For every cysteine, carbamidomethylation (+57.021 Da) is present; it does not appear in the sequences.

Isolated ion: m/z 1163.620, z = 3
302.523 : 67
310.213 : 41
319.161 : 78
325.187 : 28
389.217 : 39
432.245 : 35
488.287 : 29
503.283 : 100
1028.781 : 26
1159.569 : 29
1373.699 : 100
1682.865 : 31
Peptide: LFQVYKGEDATLVEVNPLVLTEEGDIIALDGK [0.60]
Neutral mass: 3487.838 Da
Fragment annotation: y3 (319.16), y4 (432.25), y5 (503.28), y11 (1159.57), y13 (1373.70), b3 (389.22), b4 (488.29), internal PLV (310.21), internal NPL (325.19)

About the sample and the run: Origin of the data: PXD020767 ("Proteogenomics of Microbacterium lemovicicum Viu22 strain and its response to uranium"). Taxonomy: Microbacterium sp. LEw-1055. Digest: trypsin. For these measurements the instrument was Q Exactive HF.